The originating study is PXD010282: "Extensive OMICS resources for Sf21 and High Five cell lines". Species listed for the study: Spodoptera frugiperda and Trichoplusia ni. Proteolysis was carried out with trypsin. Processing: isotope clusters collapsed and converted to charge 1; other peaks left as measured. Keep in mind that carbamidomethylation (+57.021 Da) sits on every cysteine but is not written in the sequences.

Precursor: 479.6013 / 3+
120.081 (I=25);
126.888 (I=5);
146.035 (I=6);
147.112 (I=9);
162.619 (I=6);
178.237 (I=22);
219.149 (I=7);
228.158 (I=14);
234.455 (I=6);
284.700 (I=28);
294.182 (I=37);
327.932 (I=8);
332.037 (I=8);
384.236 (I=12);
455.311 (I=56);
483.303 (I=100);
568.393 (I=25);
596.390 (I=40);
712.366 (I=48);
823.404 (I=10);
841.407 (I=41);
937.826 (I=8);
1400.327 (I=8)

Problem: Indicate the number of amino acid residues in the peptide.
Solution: It contains 13 residues.

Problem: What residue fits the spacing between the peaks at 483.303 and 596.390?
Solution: The separation is 113.087, consistent with leucine or isoleucine (L/I) at residue mass 113.084.

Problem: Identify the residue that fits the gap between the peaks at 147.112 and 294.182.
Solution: It works out to 147.070, which fits phenylalanine (F) (residue mass 147.068).

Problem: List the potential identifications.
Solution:
  GRLGVLEDGFVFK [0.99]

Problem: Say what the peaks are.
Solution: immonium F at 120.081 | y1 at 147.112 | y2 at 294.182 | b4 at 384.236 | a5 at 455.311 | b5 at 483.303 | a6 at 568.393 | b6 at 596.390 | y6 at 712.366 | y7-H2O at 823.404 | y7 at 841.407

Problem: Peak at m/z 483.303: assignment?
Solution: Ion b5 is the peak at m/z 483.303: the first 5 residues (GRLGV), charge 1+.

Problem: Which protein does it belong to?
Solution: Exosome complex component RRP40 (LOC126912489, A0A2H1WJT5, Spodoptera frugiperda), residues 144 to 156; number of other genes with the same peptide: 1.

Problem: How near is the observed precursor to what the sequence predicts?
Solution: The m/z should be 479.6014 in theory, so the error is -0.2 ppm.